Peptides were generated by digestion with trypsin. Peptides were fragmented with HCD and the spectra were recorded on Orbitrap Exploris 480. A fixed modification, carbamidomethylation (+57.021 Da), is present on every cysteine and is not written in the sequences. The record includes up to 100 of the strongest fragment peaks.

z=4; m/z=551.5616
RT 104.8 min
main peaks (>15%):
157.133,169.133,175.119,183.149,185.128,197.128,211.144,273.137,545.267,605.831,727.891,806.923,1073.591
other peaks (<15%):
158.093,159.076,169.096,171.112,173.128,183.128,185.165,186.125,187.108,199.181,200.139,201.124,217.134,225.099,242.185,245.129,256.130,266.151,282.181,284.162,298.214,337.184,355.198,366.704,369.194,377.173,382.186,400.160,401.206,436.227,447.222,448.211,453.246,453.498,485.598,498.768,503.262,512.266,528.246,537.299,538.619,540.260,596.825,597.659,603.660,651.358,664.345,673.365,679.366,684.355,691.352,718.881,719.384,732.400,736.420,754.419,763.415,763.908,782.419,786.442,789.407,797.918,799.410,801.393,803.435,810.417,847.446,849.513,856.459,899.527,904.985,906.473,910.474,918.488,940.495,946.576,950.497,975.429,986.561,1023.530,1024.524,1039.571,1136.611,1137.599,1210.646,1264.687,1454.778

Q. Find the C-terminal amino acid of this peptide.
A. Arginine, written R.

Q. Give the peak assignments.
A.
a2	157.13
y1-NH3	158.09
internal-SA	159.08
internal-AP	169.10
internal-PV-CO	169.13
internal-SL-CO	173.13
y1	175.12
internal-LP-CO	183.15
b2	185.13
internal-VS	187.11
internal-PV	197.13
internal-SL	201.12
internal-LP	211.14
internal-PF-CO	217.13
internal-HS	225.10
internal-LK	242.19
internal-PF	245.13
internal-SAP	256.13
internal-PVS-H2O	266.15
y5(2+)	273.14
b3	282.18
internal-PVS	284.16
y6(2+)	337.18
internal-PVSA	355.20
y3	377.17
internal-PFH	382.19
y4	448.21
y12(3+)	453.25
y13(3+)	485.60
y5-NH3	528.25
y10(2+)	537.30
y5	545.27
y11-H2O(2+)	596.83
y17(3+)	603.66
y11(2+)	605.83
y6	673.37
y12(2+)	679.37
y13-H2O(2+)	718.88
y13-NH3(2+)	719.38
y13(2+)	727.89
y14(2+)	763.42
y7	786.44
y15-H2O(2+)	797.92
y15(2+)	806.92
y16-H2O(2+)	847.45
y16(2+)	856.46
y8	899.53
y17(2+)	904.99
y9	986.56
y10	1073.59
y11	1210.65
y13	1454.78

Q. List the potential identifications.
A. {"ALPLPVSAPFHSSLLKPASDR": 0.99}

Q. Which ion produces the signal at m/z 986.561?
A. The ion y9 gives the peak at m/z 986.561; it corresponds to the last 9 residues (SLLKPASDR), charge 1+.